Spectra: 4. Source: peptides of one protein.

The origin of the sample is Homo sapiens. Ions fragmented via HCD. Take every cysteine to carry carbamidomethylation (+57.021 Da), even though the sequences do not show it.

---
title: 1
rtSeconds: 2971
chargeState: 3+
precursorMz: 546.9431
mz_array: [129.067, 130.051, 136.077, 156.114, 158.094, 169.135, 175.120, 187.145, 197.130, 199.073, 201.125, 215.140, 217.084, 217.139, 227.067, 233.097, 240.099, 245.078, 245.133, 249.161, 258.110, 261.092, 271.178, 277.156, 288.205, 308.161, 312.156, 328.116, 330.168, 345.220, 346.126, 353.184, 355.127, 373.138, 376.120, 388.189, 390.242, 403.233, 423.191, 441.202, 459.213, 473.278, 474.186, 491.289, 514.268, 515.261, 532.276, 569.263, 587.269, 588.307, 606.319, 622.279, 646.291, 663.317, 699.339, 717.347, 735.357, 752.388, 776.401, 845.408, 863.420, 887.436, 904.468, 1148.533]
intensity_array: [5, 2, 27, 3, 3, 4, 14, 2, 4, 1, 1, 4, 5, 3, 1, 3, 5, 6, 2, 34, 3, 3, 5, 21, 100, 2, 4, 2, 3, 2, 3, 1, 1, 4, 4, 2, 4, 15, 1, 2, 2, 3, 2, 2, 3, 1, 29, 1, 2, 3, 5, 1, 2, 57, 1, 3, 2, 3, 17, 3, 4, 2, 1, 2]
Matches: {"YLLTDEQIMEDLR": 0.99}
Matched peaks: 136.077 [Imm-Y] | 158.094 [y1-NH3] | 175.120 [y1] | 187.145 [LT-CO internal] | 197.130 [LT-H2O internal] | 199.073 [TD-H2O internal] | 215.140 [LT internal] | 217.084 [TD internal] | 217.139 [IM-CO internal] | 227.067 [DE-H2O internal] | 233.097 [ME-CO internal] | 240.099 [EQ-H2O internal] | 245.078 [DE internal] | 245.133 [IM internal] | 249.161 [a2] | 258.110 [EQ internal] | 261.092 [ME internal] | 271.178 [y2-NH3] | 277.156 [b2] | 288.205 [y2] | 312.156 [LTD-H2O internal] | 328.116 [TDE-H2O internal] | 330.168 [LTD internal] | 346.126 [TDE internal] | 355.127 [DEQ-H2O internal] | 373.138 [DEQ internal] | 376.120 [MED internal] | 390.242 [b3] | 403.233 [y3] | 459.213 [LTDE internal] | 473.278 [b4-H2O] | 474.186 [TDEQ internal] | 491.289 [b4] | 514.268 [y4-H2O] | 532.276 [y4] | 588.307 [b5-H2O] | 606.319 [b5] | 646.291 [y5-NH3] | 663.317 [y5] | 717.347 [b6-H2O] | 735.357 [b6] | 776.401 [y6] | 845.408 [b7-H2O] | 863.420 [b7] | 887.436 [y7-NH3] | 904.468 [y7] | 1148.533 [y9]

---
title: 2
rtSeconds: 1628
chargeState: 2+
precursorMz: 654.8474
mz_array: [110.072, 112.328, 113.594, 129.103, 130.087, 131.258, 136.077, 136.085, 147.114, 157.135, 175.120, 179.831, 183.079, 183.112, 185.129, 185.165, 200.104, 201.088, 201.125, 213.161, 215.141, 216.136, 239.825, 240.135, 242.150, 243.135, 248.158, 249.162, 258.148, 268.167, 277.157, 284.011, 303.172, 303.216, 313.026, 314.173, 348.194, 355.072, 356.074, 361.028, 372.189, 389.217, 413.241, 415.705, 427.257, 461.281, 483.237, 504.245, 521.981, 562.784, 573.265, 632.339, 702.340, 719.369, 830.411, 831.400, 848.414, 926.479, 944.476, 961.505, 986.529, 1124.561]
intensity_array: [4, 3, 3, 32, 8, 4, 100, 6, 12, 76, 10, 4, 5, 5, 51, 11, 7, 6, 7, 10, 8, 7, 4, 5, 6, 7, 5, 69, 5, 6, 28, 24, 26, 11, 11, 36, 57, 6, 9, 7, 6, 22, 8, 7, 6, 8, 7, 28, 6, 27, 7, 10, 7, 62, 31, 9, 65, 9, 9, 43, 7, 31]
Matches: {"AIYLESKDNQK": 0.99}
Matched peaks: 129.103 [y1-H2O] | 130.087 [y1-NH3] | 136.077 [Imm-Y] | 147.114 [y1] | 157.135 [a2] | 185.129 [b2] | 215.141 [LE-CO internal] | 216.136 [SK internal] | 243.135 [LE internal] | 249.162 [IY-CO internal] | 258.148 [y2-NH3] | 277.157 [IY internal] | 348.194 [b3] | 372.189 [y3-NH3] | 389.217 [y3] | 415.705 [y7-H2O^2+] | 461.281 [b4] | 504.245 [y4] | 562.784 [y9^2+] | 632.339 [y5] | 702.340 [y6-NH3] | 719.369 [y6] | 830.411 [y7-H2O] | 831.400 [y7-NH3] | 848.414 [y7] | 944.476 [y8-NH3] | 961.505 [y8] | 1124.561 [y9]

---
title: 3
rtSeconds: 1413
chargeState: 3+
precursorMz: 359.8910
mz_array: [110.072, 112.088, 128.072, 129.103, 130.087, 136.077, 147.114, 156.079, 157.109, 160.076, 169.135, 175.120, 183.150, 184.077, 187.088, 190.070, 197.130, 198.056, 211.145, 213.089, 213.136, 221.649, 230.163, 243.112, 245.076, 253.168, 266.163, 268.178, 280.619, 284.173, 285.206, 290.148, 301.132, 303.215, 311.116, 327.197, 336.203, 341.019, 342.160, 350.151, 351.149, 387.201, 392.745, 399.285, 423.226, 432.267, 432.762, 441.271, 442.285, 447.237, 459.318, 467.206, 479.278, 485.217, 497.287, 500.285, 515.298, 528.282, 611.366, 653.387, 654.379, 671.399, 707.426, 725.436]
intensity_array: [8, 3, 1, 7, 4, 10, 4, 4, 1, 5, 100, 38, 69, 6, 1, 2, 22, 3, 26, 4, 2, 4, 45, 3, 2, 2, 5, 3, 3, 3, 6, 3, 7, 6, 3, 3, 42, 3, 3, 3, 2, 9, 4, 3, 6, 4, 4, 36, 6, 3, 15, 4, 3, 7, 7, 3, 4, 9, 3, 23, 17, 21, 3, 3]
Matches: {"PVPIPDKRR": 0.98}
Matched peaks: 112.088 [Imm-R-NH3] | 157.109 [y1-H2O] | 169.135 [a2] | 175.120 [y1] | 183.150 [PI-CO internal] | 197.130 [b2] | 211.145 [PI internal] | 213.089 [PD internal] | 221.649 [y3-NH3^2+] | 230.163 [y3^2+] | 285.206 [KR internal] | 327.197 [y5-H2O^2+] | 336.203 [y5^2+] | 392.745 [y6^2+] | 423.226 [PIPD internal] | 432.267 [y7-H2O^2+] | 432.762 [y7-NH3^2+] | 441.271 [y7^2+] | 459.318 [y3] | 497.287 [PDKR internal] | 653.387 [y5-H2O] | 671.399 [y5] | 707.426 [PIPDKR internal]

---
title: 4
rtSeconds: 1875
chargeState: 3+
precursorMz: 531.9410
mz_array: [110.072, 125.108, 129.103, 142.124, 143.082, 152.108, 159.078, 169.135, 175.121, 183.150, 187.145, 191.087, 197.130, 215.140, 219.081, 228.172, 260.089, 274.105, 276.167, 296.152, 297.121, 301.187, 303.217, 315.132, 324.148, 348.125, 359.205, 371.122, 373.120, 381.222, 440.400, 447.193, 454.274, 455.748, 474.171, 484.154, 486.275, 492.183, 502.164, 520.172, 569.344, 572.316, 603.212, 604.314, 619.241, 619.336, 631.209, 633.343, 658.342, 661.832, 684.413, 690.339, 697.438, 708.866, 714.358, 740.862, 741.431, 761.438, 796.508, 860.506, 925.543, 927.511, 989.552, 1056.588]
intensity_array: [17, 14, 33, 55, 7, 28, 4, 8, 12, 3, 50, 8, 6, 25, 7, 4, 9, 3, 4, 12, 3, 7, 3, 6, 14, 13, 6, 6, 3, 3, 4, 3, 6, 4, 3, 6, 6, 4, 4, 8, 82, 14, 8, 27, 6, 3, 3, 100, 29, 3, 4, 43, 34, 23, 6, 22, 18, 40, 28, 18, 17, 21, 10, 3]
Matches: {"LTGDSMEVKPIM[Oxidation]TR": 0.99}
Matched peaks: 175.121 [y1] | 187.145 [a2] | 197.130 [b2-H2O] | 215.140 [b2] | 260.089 [GDS internal] | 274.105 [TGD internal] | 276.167 [y2] | 348.125 [SME internal] | 359.205 [y3-CH4SO] | 381.222 [y6^2+] | 447.193 [SMEV internal] | 486.275 [y8-H2O^2+] | 569.344 [y5-CH4SO] | 572.316 [y10-CH4SO^2+] | 604.314 [y10^2+] | 633.343 [y5] | 658.342 [y12-CH4SO^2+] | 661.832 [y11^2+] | 690.339 [y12^2+] | 697.438 [y6-CH4SO] | 708.866 [y13-CH4SO^2+] | 740.862 [y13^2+] | 761.438 [y6] | 796.508 [y7-CH4SO] | 860.506 [y7] | 989.552 [y8] | 1056.588 [y9-CH4SO]

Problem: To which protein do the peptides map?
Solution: Sin3 histone deacetylase corepressor complex component SDS3 (SUDS3, Q9H7L9).

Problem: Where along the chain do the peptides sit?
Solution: LTGDSMEVKPIMTR (170-183), PVPIPDKRR (192-200), YLLTDEQIMEDLR (209-221), AIYLESKDNQK (274-284).

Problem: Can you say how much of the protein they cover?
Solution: 14% coverage, from 47 of 328 residues.